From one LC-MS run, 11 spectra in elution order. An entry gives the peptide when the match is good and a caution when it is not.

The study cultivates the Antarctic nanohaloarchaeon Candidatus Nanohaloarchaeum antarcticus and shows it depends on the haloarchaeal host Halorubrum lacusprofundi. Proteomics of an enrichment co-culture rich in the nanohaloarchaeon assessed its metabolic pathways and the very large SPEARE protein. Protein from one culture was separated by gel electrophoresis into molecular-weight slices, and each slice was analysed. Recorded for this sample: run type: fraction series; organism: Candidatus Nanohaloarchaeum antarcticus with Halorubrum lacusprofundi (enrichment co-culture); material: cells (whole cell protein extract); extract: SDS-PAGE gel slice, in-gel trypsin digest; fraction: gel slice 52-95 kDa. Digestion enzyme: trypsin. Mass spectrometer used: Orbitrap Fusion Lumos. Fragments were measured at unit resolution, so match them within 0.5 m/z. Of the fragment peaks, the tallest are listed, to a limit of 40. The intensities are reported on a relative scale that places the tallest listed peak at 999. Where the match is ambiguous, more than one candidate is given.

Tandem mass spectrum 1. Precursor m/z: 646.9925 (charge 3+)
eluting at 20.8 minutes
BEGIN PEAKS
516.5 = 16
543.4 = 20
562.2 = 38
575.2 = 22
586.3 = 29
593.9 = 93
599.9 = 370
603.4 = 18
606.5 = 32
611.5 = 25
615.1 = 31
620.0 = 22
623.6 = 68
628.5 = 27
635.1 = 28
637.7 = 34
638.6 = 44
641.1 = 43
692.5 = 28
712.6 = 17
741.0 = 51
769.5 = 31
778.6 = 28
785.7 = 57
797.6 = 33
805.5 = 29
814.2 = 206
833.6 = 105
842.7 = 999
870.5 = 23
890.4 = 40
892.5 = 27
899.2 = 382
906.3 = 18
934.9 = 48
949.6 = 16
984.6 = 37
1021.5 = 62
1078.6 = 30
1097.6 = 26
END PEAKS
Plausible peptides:
1. AALGGGEDRIESQH(cam)EKGK | doubtful, 20%
2. AALGGGEDRIESQHE(cam)KGK | doubtful, 10%
Too few site-determining ions to place the modification firmly.
Fragment assignments (best match):
BEGIN PEAKS
516.5 = 16 (unknown)
543.4 = 20 (unknown)
562.2 = 38 (unknown)
575.2 = 22 (unknown)
586.3 = 29 (unknown)
593.9 = 93 (y16-H2O³⁺)
599.9 = 370 (y16³⁺)
603.4 = 18 (unknown)
606.5 = 32 (unknown)
611.5 = 25 (unknown)
615.1 = 31 (unknown)
620.0 = 22 (unknown)
623.6 = 68 (unknown)
628.5 = 27 (unknown)
635.1 = 28 (y10²⁺)
637.7 = 34 (unknown)
638.6 = 44 (unknown)
641.1 = 43 (unknown)
692.5 = 28 (y11²⁺)
712.6 = 17 (unknown)
741.0 = 51 (unknown)
769.5 = 31 (unknown)
778.6 = 28 (unknown)
785.7 = 57 (y13²⁺)
797.6 = 33 (unknown)
805.5 = 29 (unknown)
814.2 = 206 (y14²⁺)
833.6 = 105 (y15-H2O²⁺)
842.7 = 999 (y15²⁺)
870.5 = 23 (y7)
890.4 = 40 (unknown)
892.5 = 27 (unknown)
899.2 = 382 (y16²⁺)
906.3 = 18 (unknown)
934.9 = 48 (unknown)
949.6 = 16 (unknown)
984.6 = 37 (unknown)
1021.5 = 62 (unknown)
1078.6 = 30 (unknown)
1097.6 = 26 (unknown)
END PEAKS

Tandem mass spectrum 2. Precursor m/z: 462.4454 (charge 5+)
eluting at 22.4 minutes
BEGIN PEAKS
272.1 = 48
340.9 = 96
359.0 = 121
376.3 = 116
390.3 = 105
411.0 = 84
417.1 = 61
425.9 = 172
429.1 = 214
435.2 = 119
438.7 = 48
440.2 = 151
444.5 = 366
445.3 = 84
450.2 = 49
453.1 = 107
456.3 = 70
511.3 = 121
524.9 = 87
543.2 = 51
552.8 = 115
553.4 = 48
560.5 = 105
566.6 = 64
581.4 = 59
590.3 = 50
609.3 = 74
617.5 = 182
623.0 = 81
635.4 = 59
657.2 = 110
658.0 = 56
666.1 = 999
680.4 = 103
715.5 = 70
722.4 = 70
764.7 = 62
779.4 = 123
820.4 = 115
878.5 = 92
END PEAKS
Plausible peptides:
1. VADHEKVVVPNAHREDAPAPR with an M+1 precursor | confident, 99%
Formula: C99H159N33O31
Monoisotopic mass: 2306.1880 Da
Bond coverage: 10 of 20
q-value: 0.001
Fragment assignments:
BEGIN PEAKS
272.1 = 48 (y2)
340.9 = 96 (b6²⁺)
359.0 = 121 (b10³⁺)
376.3 = 116 (unknown)
390.3 = 105 (b7²⁺)
411.0 = 84 (unknown)
417.1 = 61 (unknown)
425.9 = 172 (unknown)
429.1 = 214 (unknown)
435.2 = 119 (unknown)
438.7 = 48 (unknown)
440.2 = 151 (y4 or b8²⁺)
444.5 = 366 (y12³⁺)
445.3 = 84 (unknown)
450.2 = 49 (unknown)
453.1 = 107 (unknown)
456.3 = 70 (y8²⁺)
511.3 = 121 (y5)
524.9 = 87 (y9²⁺)
543.2 = 51 (unknown)
552.8 = 115 (unknown)
553.4 = 48 (unknown)
560.5 = 105 (y10²⁺)
566.6 = 64 (unknown)
581.4 = 59 (unknown)
590.3 = 50 (unknown)
609.3 = 74 (y6-NH3)
617.5 = 182 (y11²⁺)
623.0 = 81 (unknown)
635.4 = 59 (unknown)
657.2 = 110 (unknown)
658.0 = 56 (unknown)
666.1 = 999 (y12²⁺)
680.4 = 103 (b6)
715.5 = 70 (y13²⁺)
722.4 = 70 (unknown)
764.7 = 62 (unknown)
779.4 = 123 (b7)
820.4 = 115 (unknown)
878.5 = 92 (b8 or y16²⁺)
END PEAKS

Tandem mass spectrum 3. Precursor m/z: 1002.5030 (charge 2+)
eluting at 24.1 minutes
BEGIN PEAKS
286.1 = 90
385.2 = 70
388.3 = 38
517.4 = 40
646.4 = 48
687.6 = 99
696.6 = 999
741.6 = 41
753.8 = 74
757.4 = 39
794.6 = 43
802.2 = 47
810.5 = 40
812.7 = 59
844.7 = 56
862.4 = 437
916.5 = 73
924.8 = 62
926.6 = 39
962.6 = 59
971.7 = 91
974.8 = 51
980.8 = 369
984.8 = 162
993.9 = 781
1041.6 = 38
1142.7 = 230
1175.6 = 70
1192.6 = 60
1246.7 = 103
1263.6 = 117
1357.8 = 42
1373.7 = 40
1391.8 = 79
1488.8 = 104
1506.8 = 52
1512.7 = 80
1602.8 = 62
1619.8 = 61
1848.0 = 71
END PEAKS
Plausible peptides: unidentified

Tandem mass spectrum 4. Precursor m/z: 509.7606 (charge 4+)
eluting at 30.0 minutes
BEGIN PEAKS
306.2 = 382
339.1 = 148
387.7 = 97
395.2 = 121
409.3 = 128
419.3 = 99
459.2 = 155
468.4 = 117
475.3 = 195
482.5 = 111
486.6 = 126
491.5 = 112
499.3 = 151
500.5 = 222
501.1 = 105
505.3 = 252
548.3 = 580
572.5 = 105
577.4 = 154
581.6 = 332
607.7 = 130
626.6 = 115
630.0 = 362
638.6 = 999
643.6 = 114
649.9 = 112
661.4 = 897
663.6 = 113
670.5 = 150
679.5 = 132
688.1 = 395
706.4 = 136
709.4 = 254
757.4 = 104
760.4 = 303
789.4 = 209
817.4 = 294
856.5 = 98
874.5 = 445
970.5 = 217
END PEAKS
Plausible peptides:
1. RFDEIVNFPKPDRDMR with an M+1 precursor | confident, 99%
Formula: C89H139N27O26S
Monoisotopic mass: 2034.0105 Da
Bond coverage: 9 of 15
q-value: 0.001
Fragment assignments:
BEGIN PEAKS
306.2 = 382 (y2)
339.1 = 148 (y8³⁺)
387.7 = 97 (unknown)
395.2 = 121 (y6²⁺)
409.3 = 128 (unknown)
419.3 = 99 (b3)
459.2 = 155 (y11³⁺ or y7²⁺)
468.4 = 117 (unknown)
475.3 = 195 (unknown)
482.5 = 111 (unknown)
486.6 = 126 (unknown)
491.5 = 112 (unknown)
499.3 = 151 (unknown)
500.5 = 222 (unknown)
501.1 = 105 (unknown)
505.3 = 252 (prec-H2O⁴⁺)
548.3 = 580 (b4)
572.5 = 105 (unknown)
577.4 = 154 (y4)
581.6 = 332 (y9²⁺)
607.7 = 130 (unknown)
626.6 = 115 (unknown)
630.0 = 362 (unknown)
638.6 = 999 (y10²⁺)
643.6 = 114 (unknown)
649.9 = 112 (unknown)
661.4 = 897 (b5)
663.6 = 113 (b11-H2O²⁺)
670.5 = 150 (unknown)
679.5 = 132 (unknown)
688.1 = 395 (y11²⁺)
706.4 = 136 (unknown)
709.4 = 254 (unknown)
757.4 = 104 (unknown)
760.4 = 303 (b6)
789.4 = 209 (y6)
817.4 = 294 (unknown)
856.5 = 98 (b7-H2O or b14-H2O²⁺)
874.5 = 445 (b7)
970.5 = 217 (unknown)
END PEAKS

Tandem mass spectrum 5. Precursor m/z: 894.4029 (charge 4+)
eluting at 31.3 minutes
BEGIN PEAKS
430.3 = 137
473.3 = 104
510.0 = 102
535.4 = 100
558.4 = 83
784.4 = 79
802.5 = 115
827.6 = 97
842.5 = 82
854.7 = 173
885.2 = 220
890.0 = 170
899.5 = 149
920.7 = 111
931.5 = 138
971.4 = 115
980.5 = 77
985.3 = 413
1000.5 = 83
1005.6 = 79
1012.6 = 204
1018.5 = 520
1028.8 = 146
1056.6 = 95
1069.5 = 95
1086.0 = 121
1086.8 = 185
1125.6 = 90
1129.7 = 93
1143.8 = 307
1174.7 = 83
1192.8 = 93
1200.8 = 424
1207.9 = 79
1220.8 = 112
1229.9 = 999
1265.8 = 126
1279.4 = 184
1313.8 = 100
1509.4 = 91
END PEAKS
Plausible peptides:
1. DLADRGAAELIEGAREDAEGDDEGVSEEDKPEGK with an M+2 precursor | fairly confident, 90%
Formula: C144H230N42O64
Monoisotopic mass: 3571.6034 Da
Bond coverage: 9 of 33
Fragment assignments:
BEGIN PEAKS
430.3 = 137 (y4)
473.3 = 104 (unknown)
510.0 = 102 (y9²⁺)
535.4 = 100 (unknown)
558.4 = 83 (y5)
784.4 = 79 (y7-H2O)
802.5 = 115 (y7)
827.6 = 97 (unknown)
842.5 = 82 (unknown)
854.7 = 173 (y24³⁺)
885.2 = 220 (unknown)
890.0 = 170 (unknown)
899.5 = 149 (b9)
920.7 = 111 (unknown)
931.5 = 138 (y8)
971.4 = 115 (unknown)
980.5 = 77 (unknown)
985.3 = 413 (unknown)
1000.5 = 83 (y9-H2O)
1005.6 = 79 (unknown)
1012.6 = 204 (b10)
1018.5 = 520 (y9)
1028.8 = 146 (unknown)
1056.6 = 95 (unknown)
1069.5 = 95 (unknown)
1086.0 = 121 (unknown)
1086.8 = 185 (unknown)
1125.6 = 90 (b11)
1129.7 = 93 (unknown)
1143.8 = 307 (unknown)
1174.7 = 83 (y11)
1192.8 = 93 (unknown)
1200.8 = 424 (unknown)
1207.9 = 79 (unknown)
1220.8 = 112 (unknown)
1229.9 = 999 (unknown)
1265.8 = 126 (unknown)
1279.4 = 184 (unknown)
1313.8 = 100 (unknown)
1509.4 = 91 (unknown)
END PEAKS

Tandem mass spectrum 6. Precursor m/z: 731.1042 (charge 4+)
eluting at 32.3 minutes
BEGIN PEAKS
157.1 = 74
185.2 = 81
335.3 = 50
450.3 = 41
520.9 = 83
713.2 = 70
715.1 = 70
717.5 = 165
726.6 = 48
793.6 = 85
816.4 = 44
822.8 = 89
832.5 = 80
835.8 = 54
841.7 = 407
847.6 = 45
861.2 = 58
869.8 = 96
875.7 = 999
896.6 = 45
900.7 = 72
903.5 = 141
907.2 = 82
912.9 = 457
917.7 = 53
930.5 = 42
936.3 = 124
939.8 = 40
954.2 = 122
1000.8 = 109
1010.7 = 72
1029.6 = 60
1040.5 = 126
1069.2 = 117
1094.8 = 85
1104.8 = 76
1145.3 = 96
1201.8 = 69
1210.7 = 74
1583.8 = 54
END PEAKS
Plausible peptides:
1. ALITGSGLAHEAGNAESMGIHADPAVDMGK with an M+1 precursor | confident, 98%
Formula: C122H198N36O43S2
Monoisotopic mass: 2919.3855 Da
Bond coverage: 16 of 29
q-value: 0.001
Fragment assignments:
BEGIN PEAKS
157.1 = 74 (a2)
185.2 = 81 (b2)
335.3 = 50 (y3)
450.3 = 41 (y4)
520.9 = 83 (y10²⁺)
713.2 = 70 (y21³⁺)
715.1 = 70 (y14²⁺)
717.5 = 165 (y7)
726.6 = 48 (prec-H2O⁴⁺)
793.6 = 85 (y24³⁺)
816.4 = 44 (unknown)
822.8 = 89 (y25³⁺)
832.5 = 80 (y8)
835.8 = 54 (unknown)
841.7 = 407 (y26³⁺)
847.6 = 45 (unknown)
861.2 = 58 (unknown)
869.8 = 96 (unknown)
875.7 = 999 (b19-H2O²⁺)
896.6 = 45 (unknown)
900.7 = 72 (y18²⁺)
903.5 = 141 (y9)
907.2 = 82 (unknown)
912.9 = 457 (y28³⁺)
917.7 = 53 (unknown)
930.5 = 42 (unknown)
936.3 = 124 (y19²⁺)
939.8 = 40 (unknown)
954.2 = 122 (unknown)
1000.8 = 109 (y20²⁺ or b21-H2O²⁺)
1010.7 = 72 (unknown)
1029.6 = 60 (unknown)
1040.5 = 126 (y10)
1069.2 = 117 (y21²⁺)
1094.8 = 85 (unknown)
1104.8 = 76 (y22²⁺)
1145.3 = 96 (unknown)
1201.8 = 69 (unknown)
1210.7 = 74 (y12)
1583.8 = 54 (unknown)
END PEAKS

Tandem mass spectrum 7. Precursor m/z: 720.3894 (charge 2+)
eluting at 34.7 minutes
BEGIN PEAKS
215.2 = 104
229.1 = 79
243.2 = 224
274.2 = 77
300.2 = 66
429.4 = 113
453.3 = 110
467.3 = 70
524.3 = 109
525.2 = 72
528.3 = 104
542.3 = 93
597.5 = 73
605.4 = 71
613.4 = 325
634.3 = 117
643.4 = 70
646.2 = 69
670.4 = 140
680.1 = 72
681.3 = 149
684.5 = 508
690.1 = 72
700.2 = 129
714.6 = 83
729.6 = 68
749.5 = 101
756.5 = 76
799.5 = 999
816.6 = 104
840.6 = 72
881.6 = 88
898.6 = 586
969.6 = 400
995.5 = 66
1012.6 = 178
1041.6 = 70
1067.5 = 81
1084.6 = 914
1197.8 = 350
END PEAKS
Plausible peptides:
1. Q(deam)LIDAVDAPIEVR | fairly confident, 95%
Formula: C63H106N16O22
Monoisotopic mass: 1438.7668 Da
Error: -1.7 ppm
Bond coverage: 8 of 12
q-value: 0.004
Fragment assignments:
BEGIN PEAKS
215.2 = 104 (a2)
229.1 = 79 (unknown)
243.2 = 224 (b2)
274.2 = 77 (y2)
300.2 = 66 (unknown)
429.4 = 113 (unknown)
453.3 = 110 (b4-H2O)
467.3 = 70 (unknown)
524.3 = 109 (b5-H2O)
525.2 = 72 (unknown)
528.3 = 104 (unknown)
542.3 = 93 (b5)
597.5 = 73 (unknown)
605.4 = 71 (unknown)
613.4 = 325 (y5)
634.3 = 117 (unknown)
643.4 = 70 (unknown)
646.2 = 69 (unknown)
670.4 = 140 (unknown)
680.1 = 72 (unknown)
681.3 = 149 (unknown)
684.5 = 508 (y6)
690.1 = 72 (unknown)
700.2 = 129 (unknown)
714.6 = 83 (unknown)
729.6 = 68 (unknown)
749.5 = 101 (unknown)
756.5 = 76 (b7)
799.5 = 999 (y7)
816.6 = 104 (unknown)
840.6 = 72 (unknown)
881.6 = 88 (unknown)
898.6 = 586 (y8)
969.6 = 400 (y9)
995.5 = 66 (unknown)
1012.6 = 178 (unknown)
1041.6 = 70 (unknown)
1067.5 = 81 (y10-NH3)
1084.6 = 914 (y10)
1197.8 = 350 (y11)
END PEAKS

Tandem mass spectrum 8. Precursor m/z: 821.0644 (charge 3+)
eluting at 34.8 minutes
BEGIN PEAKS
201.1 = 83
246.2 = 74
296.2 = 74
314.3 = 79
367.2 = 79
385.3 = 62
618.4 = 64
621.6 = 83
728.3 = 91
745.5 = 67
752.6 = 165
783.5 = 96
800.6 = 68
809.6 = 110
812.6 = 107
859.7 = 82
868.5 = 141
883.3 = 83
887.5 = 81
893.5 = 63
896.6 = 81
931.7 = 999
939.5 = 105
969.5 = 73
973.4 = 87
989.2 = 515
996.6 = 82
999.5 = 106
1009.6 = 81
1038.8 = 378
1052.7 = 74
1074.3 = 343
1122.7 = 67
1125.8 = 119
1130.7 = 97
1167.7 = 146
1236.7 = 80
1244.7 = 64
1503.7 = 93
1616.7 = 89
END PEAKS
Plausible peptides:
1. EALAVDPEEFDARAEEEAEIVK with an M+1 precursor | fairly confident, 90%
Formula: C106H166N26O41
Monoisotopic mass: 2459.1704 Da
Bond coverage: 8 of 21
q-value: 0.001
Fragment assignments:
BEGIN PEAKS
201.1 = 83 (b2)
246.2 = 74 (y2)
296.2 = 74 (b3-H2O)
314.3 = 79 (b3)
367.2 = 79 (b4-H2O)
385.3 = 62 (b4)
618.4 = 64 (unknown)
621.6 = 83 (y16³⁺)
728.3 = 91 (unknown)
745.5 = 67 (unknown)
752.6 = 165 (unknown)
783.5 = 96 (unknown)
800.6 = 68 (unknown)
809.6 = 110 (y14-H2O²⁺)
812.6 = 107 (unknown)
859.7 = 82 (unknown)
868.5 = 141 (unknown)
883.3 = 83 (y15²⁺)
887.5 = 81 (unknown)
893.5 = 63 (unknown)
896.6 = 81 (unknown)
931.7 = 999 (y16²⁺)
939.5 = 105 (unknown)
969.5 = 73 (unknown)
973.4 = 87 (unknown)
989.2 = 515 (y17²⁺)
996.6 = 82 (unknown)
999.5 = 106 (y9-H2O)
1009.6 = 81 (unknown)
1038.8 = 378 (y18²⁺)
1052.7 = 74 (unknown)
1074.3 = 343 (y19²⁺)
1122.7 = 67 (unknown)
1125.8 = 119 (unknown)
1130.7 = 97 (y20²⁺)
1167.7 = 146 (unknown)
1236.7 = 80 (unknown)
1244.7 = 64 (y11)
1503.7 = 93 (unknown)
1616.7 = 89 (unknown)
END PEAKS

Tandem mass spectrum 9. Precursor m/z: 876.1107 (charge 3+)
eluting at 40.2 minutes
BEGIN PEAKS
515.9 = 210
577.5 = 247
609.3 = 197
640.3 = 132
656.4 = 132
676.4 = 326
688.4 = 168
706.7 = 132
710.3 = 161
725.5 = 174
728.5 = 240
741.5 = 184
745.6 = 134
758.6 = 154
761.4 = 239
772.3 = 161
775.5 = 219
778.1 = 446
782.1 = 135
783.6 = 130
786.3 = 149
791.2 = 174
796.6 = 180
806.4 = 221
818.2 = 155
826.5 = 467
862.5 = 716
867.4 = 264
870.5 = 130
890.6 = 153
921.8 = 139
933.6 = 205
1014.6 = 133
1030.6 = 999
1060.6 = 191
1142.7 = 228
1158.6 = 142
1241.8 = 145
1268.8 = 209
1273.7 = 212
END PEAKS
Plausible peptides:
1. IEGANATAGPN(deam)DQLDQPASVVAFLAR | doubtful, 35%
2. IEGANATAGPNDQLDQPASVVAFLAR with an M+1 precursor | doubtful, 25%
3. IEGAN(deam)ATAGPNDQLDQPASVVAFLAR | doubtful, 15%
4. IEGANATAGPNDQ(deam)LDQPASVVAFLAR | doubtful, 10%
Fragment assignments (best match):
BEGIN PEAKS
515.9 = 210 (y10²⁺)
577.5 = 247 (y5)
609.3 = 197 (unknown)
640.3 = 132 (unknown)
656.4 = 132 (unknown)
676.4 = 326 (y6)
688.4 = 168 (unknown)
706.7 = 132 (unknown)
710.3 = 161 (unknown)
725.5 = 174 (unknown)
728.5 = 240 (b8)
741.5 = 184 (unknown)
745.6 = 134 (unknown)
758.6 = 154 (unknown)
761.4 = 239 (unknown)
772.3 = 161 (unknown)
775.5 = 219 (y7)
778.1 = 446 (unknown)
782.1 = 135 (unknown)
783.6 = 130 (unknown)
786.3 = 149 (unknown)
791.2 = 174 (unknown)
796.6 = 180 (unknown)
806.4 = 221 (unknown)
818.2 = 155 (unknown)
826.5 = 467 (unknown)
862.5 = 716 (y8)
867.4 = 264 (unknown)
870.5 = 130 (prec-H2O³⁺)
890.6 = 153 (unknown)
921.8 = 139 (y17²⁺)
933.6 = 205 (y9)
1014.6 = 133 (unknown)
1030.6 = 999 (y10)
1060.6 = 191 (unknown)
1142.7 = 228 (unknown)
1158.6 = 142 (y11)
1241.8 = 145 (unknown)
1268.8 = 209 (unknown)
1273.7 = 212 (y12)
END PEAKS

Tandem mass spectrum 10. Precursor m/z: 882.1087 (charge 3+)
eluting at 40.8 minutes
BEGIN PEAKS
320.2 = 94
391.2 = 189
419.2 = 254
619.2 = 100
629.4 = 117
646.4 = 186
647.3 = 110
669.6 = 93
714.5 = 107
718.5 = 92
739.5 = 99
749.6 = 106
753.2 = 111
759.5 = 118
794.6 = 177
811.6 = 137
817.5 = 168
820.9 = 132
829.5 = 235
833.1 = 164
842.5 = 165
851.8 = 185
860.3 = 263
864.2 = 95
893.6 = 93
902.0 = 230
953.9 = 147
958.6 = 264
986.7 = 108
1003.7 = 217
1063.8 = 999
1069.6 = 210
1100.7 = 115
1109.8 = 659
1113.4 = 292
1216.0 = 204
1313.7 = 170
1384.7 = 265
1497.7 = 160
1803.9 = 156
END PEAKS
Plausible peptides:
1. M(ox)DGVVPIITGFLAEDHDGNVTTLGR with an M+1 precursor | confident, 99%
Formula: C114H183N31O39S
Monoisotopic mass: 2642.3010 Da
Bond coverage: 14 of 24
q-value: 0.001
Fragment assignments:
BEGIN PEAKS
320.2 = 94 (b3)
391.2 = 189 (a4)
419.2 = 254 (b4)
619.2 = 100 (unknown)
629.4 = 117 (y6-NH3)
646.4 = 186 (y6)
647.3 = 110 (unknown)
669.6 = 93 (unknown)
714.5 = 107 (unknown)
718.5 = 92 (unknown)
739.5 = 99 (unknown)
749.6 = 106 (y14²⁺)
753.2 = 111 (unknown)
759.5 = 118 (unknown)
794.6 = 177 (y23³⁺)
811.6 = 137 (unknown)
817.5 = 168 (y8)
820.9 = 132 (unknown)
829.5 = 235 (unknown)
833.1 = 164 (y24³⁺)
842.5 = 165 (y16-H2O²⁺)
851.8 = 185 (y16²⁺)
860.3 = 263 (unknown)
864.2 = 95 (unknown)
893.6 = 93 (unknown)
902.0 = 230 (y17²⁺)
953.9 = 147 (unknown)
958.6 = 264 (y18²⁺)
986.7 = 108 (unknown)
1003.7 = 217 (unknown)
1063.8 = 999 (y20²⁺)
1069.6 = 210 (y10)
1100.7 = 115 (unknown)
1109.8 = 659 (unknown)
1113.4 = 292 (y21²⁺)
1216.0 = 204 (unknown)
1313.7 = 170 (y12)
1384.7 = 265 (y13)
1497.7 = 160 (y14)
1803.9 = 156 (unknown)
END PEAKS

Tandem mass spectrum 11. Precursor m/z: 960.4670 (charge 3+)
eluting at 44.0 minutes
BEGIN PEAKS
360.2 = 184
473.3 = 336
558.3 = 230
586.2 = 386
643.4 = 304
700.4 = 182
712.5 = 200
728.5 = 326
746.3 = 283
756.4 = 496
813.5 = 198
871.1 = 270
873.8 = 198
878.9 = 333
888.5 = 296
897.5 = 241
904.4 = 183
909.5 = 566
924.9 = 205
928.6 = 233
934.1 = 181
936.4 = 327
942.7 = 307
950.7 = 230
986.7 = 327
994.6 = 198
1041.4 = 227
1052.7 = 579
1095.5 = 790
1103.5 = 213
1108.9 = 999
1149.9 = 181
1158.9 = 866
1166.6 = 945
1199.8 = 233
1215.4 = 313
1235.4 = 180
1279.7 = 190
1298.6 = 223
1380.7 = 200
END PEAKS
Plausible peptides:
1. MNSLSQGGLPVDVAETIAWYC(cam)NPLSR with an M+1 precursor | fairly confident, 90%
Formula: C125H196N34O40S2
Monoisotopic mass: 2877.3789 Da
Bond coverage: 10 of 25
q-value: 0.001
Fragment assignments:
BEGIN PEAKS
360.2 = 184 (unknown)
473.3 = 336 (unknown)
558.3 = 230 (unknown)
586.2 = 386 (y5)
643.4 = 304 (b6-H2O)
700.4 = 182 (b7-H2O)
712.5 = 200 (unknown)
728.5 = 326 (unknown)
746.3 = 283 (y6)
756.4 = 496 (unknown)
813.5 = 198 (unknown)
871.1 = 270 (unknown)
873.8 = 198 (unknown)
878.9 = 333 (unknown)
888.5 = 296 (b9)
897.5 = 241 (unknown)
904.4 = 183 (unknown)
909.5 = 566 (y7)
924.9 = 205 (unknown)
928.6 = 233 (unknown)
934.1 = 181 (unknown)
936.4 = 327 (unknown)
942.7 = 307 (unknown)
950.7 = 230 (unknown)
986.7 = 327 (unknown)
994.6 = 198 (unknown)
1041.4 = 227 (unknown)
1052.7 = 579 (y18²⁺)
1095.5 = 790 (y8)
1103.5 = 213 (unknown)
1108.9 = 999 (unknown)
1149.9 = 181 (unknown)
1158.9 = 866 (unknown)
1166.6 = 945 (y9)
1199.8 = 233 (unknown)
1215.4 = 313 (unknown)
1235.4 = 180 (unknown)
1279.7 = 190 (y10)
1298.6 = 223 (b13)
1380.7 = 200 (y11)
END PEAKS